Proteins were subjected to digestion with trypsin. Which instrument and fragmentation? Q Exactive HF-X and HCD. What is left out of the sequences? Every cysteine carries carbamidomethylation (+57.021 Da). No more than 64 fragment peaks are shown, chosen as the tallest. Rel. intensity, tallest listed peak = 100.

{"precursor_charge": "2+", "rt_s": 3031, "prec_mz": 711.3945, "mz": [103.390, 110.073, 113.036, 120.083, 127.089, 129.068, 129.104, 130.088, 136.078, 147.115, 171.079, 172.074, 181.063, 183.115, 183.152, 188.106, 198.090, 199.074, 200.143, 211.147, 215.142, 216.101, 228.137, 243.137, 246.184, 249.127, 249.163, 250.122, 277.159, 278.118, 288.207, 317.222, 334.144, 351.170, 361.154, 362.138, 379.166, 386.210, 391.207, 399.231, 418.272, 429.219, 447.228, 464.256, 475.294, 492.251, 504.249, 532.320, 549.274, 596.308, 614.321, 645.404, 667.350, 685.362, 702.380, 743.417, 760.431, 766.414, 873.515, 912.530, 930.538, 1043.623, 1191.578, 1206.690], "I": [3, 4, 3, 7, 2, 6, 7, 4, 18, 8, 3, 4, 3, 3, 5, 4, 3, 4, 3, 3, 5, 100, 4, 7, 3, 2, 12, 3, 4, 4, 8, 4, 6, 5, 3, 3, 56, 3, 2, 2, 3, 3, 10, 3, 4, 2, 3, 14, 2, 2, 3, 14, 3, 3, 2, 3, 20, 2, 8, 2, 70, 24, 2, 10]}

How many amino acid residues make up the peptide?
Peptide length = 14 residues.

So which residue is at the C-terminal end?
Lysine, i.e. K.

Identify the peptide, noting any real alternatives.
1. TNYIGIDIGGTAVK - near certain

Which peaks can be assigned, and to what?
216.101 [b2] | 930.538 [y10] | 379.166 [b3] | 1043.623 [y11] | 760.431 [y8] | 136.078 [immonium Y] | 645.404 [y7] | 532.320 [y6] | 249.163 [internal YI-CO] | 1206.690 [y12] | 873.515 [y9] | 147.115 [y1] | 129.104 [y1-H2O] | 351.170 [a3] | 199.074 [b2-NH3] | 317.222 [y3] | 475.294 [y5] | 130.088 [y1-NH3] | 188.106 [a2] | 278.118 [internal NY] | 277.159 [internal YI] | 228.137 [internal IGG] | 250.122 [internal NY-CO] | 361.154 [b3-H2O] | 198.090 [b2-H2O] | 464.256 [a4] | 246.184 [y2] | 362.138 [b3-NH3] | 418.272 [y4] | 492.251 [b4] | 549.274 [b5] | 912.530 [y10-H2O] | 399.231 [internal IGID]